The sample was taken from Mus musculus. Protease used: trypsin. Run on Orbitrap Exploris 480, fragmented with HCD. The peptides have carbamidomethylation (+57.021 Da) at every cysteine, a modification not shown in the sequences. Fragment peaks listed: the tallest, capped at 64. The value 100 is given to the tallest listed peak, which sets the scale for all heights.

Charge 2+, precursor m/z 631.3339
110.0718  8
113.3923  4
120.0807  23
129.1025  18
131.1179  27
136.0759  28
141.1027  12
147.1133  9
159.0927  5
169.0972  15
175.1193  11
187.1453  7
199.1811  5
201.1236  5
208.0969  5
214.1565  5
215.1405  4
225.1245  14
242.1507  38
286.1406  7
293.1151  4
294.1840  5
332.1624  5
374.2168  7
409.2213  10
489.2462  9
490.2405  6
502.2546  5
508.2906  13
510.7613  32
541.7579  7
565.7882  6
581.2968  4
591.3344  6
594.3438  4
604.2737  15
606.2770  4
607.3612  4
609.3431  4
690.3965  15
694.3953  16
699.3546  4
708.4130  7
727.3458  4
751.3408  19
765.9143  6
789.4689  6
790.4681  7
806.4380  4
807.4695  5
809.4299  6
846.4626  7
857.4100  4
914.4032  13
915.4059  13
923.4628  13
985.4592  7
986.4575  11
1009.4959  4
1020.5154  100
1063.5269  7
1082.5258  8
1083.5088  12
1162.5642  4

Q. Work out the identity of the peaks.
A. {"y1": 147.1133, "y2": 294.1840, "y6": 694.3953, "y7": 809.4299, "y8": 923.4628, "y9": 1020.5154, "y9^2+": 510.7613, "b2": 242.1507, "y1-18": 129.1025, "y9-17^2+": 502.2546, "y10-18^2+": 565.7882, "b2-17": 225.1245, "a2": 214.1565, "imm. F": 120.0807}

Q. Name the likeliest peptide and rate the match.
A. IQPNDGPVFFK, 99%